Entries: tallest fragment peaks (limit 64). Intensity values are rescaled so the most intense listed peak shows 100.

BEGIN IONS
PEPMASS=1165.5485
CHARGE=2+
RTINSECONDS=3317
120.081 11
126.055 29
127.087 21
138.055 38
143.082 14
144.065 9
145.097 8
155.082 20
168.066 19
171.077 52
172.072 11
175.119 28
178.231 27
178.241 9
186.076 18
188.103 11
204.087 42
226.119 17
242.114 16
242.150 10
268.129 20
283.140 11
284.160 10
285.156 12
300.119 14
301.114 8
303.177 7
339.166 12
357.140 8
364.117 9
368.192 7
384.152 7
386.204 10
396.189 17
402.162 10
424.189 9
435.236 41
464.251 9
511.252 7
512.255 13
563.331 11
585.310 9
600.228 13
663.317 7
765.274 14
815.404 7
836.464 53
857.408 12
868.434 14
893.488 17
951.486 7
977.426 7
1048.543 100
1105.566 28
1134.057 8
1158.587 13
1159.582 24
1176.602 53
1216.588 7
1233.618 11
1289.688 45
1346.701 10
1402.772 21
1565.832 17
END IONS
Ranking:
* (+57.02)-GGETSEM(+15.99)YLIQPDSSVKPYR, probability 70%
Observed mass: 2329.082 Da
Identified fragments: 175.12 is y1; 435.24 is y3; 563.33 is y4; 836.46 is y7; 951.49 is y8; 1048.54 is y9; 1176.60 is y10; 1289.69 is y11; 1402.77 is y12; 1565.83 is y13; 172.07 is b2; 301.11 is b3; 402.16 is b4; 765.27 is b7; 1158.59 is y10-H2O; 1159.58 is y10-NH3; 384.15 is b4-H2O; 600.23 is b6-H2O; 977.43 is b9-CH4SO; 226.12 is int. QP; 242.15 is int. IQ; 300.12 is int. PDS; 364.12 is int. SEM(+15.99); 424.19 is int. M(+15.99)YL

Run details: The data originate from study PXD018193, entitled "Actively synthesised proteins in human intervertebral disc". Biological source: Homo sapiens. Sample conditions: material: nucleus pulposus; treatment: ex vivo explant culture with heavy arginine and lysine in hypoxia (1% oxygen); time: 7 days; medium: arginine- and lysine-free alpha-MEM with 10% dialysed FBS, Arg6 and Lys4. Digestion was done with trypsin. Acquisition details: instrument Orbitrap Fusion Lumos, fragmentation HCD.